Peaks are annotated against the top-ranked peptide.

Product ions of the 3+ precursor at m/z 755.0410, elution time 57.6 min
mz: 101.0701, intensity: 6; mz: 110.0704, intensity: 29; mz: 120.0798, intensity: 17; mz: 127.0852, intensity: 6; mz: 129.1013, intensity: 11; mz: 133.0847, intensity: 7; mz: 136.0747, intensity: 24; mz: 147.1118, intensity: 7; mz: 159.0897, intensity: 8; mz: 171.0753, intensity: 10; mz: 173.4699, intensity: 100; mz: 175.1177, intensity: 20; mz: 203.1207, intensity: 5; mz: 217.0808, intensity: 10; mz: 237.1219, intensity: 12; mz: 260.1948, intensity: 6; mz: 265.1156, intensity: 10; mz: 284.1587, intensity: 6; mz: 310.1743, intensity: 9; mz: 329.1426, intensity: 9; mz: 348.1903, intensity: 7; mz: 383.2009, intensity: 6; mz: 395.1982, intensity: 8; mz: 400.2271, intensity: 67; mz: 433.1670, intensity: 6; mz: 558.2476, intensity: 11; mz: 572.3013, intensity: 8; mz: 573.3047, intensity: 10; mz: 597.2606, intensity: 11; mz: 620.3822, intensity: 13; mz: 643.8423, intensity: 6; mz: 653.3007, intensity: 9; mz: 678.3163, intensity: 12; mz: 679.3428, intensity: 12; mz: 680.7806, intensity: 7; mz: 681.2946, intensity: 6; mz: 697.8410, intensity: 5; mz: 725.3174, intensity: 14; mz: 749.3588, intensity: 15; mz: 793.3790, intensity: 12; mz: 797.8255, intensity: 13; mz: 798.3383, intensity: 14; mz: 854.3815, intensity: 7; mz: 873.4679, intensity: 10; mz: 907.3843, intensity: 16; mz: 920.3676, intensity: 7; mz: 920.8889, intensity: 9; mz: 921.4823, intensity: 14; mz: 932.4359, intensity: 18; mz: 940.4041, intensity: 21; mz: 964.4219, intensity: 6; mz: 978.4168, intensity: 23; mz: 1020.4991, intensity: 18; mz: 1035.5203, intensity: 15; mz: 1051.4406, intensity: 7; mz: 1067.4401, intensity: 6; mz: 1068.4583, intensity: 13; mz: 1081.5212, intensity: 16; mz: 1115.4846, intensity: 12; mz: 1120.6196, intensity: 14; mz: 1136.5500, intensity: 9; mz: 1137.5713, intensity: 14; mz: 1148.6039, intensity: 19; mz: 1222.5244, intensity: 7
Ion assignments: y1 (175.1177), y3 (400.2271), y5 (678.3163), y7 (907.3843), y8 (978.4168), y9 (1115.4846), y9(2+) (558.2476), b5 (620.3822), b7 (921.4823), b8 (1035.5203), b9 (1148.6039), b13(2+) (793.3790), b15(2+) (932.4359), y3-17 (383.2009), a9 (1120.6196), prec-17(3+) (749.3588), Q immonium (101.0701), H immonium (110.0704), Y immonium (136.0747), W immonium (159.0897)
Interpretation: (cam)-RPPVIWDNIHANDYDPQR
Reliability: leaning, 65%
Alternative assignments: n/a

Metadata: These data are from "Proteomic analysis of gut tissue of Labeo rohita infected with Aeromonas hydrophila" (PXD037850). Source species: Labeo rohita. SDS lysis, FASP trypsin digestion, C18 tip cleanup; 1 ug peptides on Easy-nLC 1200 with Orbitrap Fusion, 120 min gradient, DDA, label-free quantification. Peptides were produced with trypsin as the protease. Mass spectrometer: Orbitrap Fusion. Fragmentation method: HCD.